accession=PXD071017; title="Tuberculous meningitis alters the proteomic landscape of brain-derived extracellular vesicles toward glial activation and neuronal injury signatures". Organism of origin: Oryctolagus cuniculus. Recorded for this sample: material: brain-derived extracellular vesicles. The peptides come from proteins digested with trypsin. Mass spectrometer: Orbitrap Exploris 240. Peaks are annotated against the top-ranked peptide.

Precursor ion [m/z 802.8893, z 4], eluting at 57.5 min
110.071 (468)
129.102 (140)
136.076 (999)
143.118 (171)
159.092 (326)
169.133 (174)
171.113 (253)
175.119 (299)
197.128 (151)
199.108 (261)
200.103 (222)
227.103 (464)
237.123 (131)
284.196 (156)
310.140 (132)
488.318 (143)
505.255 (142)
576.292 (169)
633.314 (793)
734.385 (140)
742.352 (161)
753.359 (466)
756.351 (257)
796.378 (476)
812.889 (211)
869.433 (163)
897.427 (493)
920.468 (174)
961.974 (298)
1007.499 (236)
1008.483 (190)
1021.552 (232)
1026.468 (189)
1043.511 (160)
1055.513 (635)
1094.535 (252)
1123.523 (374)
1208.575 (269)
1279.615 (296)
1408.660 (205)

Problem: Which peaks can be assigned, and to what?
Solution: 175.119: y1 +R, 505.255: y4 +C[+57.0215]VA, 576.292: y5 +A, 633.314: y6 +G, 796.378: y7 +Y, 897.427: y8 +T, 1026.468: y9 +E, 1123.523: y10 +P, 171.113: b2 +VA, 284.196: b3 +L, 756.351: b15++, 812.889: b16++ +L, 869.433: b17++ +I, 961.974: b19++ +GQ, 1043.511: b20++ +Y, 143.118: a2, 199.108: internal PE-CO, 227.103: internal PE, 110.071: Imm-H, 136.076: Imm-Y

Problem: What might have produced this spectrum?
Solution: VALMGGSHGGFLSC[+57.0215]HLIGQYPETYGAC[+57.0215]VAR
Est. probability: 90%
Likely co-fragmented peptide: VPEANSSWMDTVIR, charge 2, m/z 802.89; its peaks: 197.128: b2, 488.318: y4, 734.385: y6, 920.468: y7, 1007.499: y8, 1094.535: y9, 1208.575: y10, 1279.615: y11, 1408.660: y12